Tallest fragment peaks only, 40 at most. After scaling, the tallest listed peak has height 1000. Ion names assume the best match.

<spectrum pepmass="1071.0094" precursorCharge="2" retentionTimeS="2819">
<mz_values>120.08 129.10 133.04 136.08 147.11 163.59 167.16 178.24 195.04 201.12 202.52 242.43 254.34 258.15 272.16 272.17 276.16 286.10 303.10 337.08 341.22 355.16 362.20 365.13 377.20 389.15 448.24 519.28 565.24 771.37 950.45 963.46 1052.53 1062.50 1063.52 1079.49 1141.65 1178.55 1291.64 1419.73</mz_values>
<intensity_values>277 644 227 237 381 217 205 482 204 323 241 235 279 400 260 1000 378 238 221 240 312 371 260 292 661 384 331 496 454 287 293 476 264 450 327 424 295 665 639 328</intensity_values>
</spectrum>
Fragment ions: y1 at 147.11, y2 at 276.16, y3 at 377.20, y4 at 448.24, y5 at 519.28, y9 at 950.45, y10 at 1079.49, y11 at 1178.55, y12 at 1291.64, y13 at 1419.73, b3 at 389.15, b8 at 963.46, y1-H2O at 129.10, y2-H2O at 258.15, a2 at 201.12, precursor-NH3²⁺ at 1062.50, internal C(+57.02)GF at 365.13, immonium F at 120.08, immonium C(cam) at 133.04
Candidate: DLC(+57.02)GFEKIVENTTDAATEK
Confidence: 99%
Modified residues: carbamidomethylation on C3; Molecular formula: C90H145N23O35S; Calculated mass: 2139.9994 Da; Error: +2.3 ppm; Intensity explained: 55%; Cleavages seen: 11 of 18; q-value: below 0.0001; Precursor neutral mass: 2140.004 Da

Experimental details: Derived from Prevotella intermedia ATCC 25611 = DSM 20706. Experimental condition: strain: ATCC 25611; medium: brain-heart infusion and tryptic soy broth with hemin, vitamin K and cysteine; time: 24 h growth. Proteins were subjected to digestion with trypsin. The mass spectrometer was Orbitrap Fusion Lumos.